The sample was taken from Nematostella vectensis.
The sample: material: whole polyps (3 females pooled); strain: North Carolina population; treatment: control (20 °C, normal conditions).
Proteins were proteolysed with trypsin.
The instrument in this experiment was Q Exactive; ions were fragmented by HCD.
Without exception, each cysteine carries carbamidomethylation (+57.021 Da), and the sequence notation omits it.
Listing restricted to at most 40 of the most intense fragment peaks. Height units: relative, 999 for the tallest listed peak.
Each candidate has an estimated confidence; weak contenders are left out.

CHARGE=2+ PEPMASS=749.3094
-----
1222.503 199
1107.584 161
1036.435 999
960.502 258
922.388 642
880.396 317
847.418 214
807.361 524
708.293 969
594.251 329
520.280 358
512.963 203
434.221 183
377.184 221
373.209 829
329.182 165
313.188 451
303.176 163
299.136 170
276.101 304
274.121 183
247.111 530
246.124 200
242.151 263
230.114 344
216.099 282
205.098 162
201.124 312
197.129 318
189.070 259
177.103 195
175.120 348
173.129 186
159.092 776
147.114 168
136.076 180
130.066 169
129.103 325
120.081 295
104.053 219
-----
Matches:
1) MGSWNDVNCMQR	very high, 99%
Modified residues: only the fixed ones
Mass error: +5.6 ppm
Intensity explained: 47%
Backbone bonds with an ion: 10 of 11
Taxon: Nematostella vectensis
Order not fixed by the main ion series: M1-G2
What each peak is: 1036.435 -> y8 | 708.293 -> y5 | 159.092 -> imm W | 922.388 -> y7 | 807.361 -> y6 | 175.120 -> y1 | 594.251 -> y4 | 276.101 -> b3 | 189.070 -> b2 | 104.053 -> imm M | 246.124 -> SW-CO internal | 1222.503 -> y9 | 274.121 -> SW internal | 434.221 -> y3 | 303.176 -> y2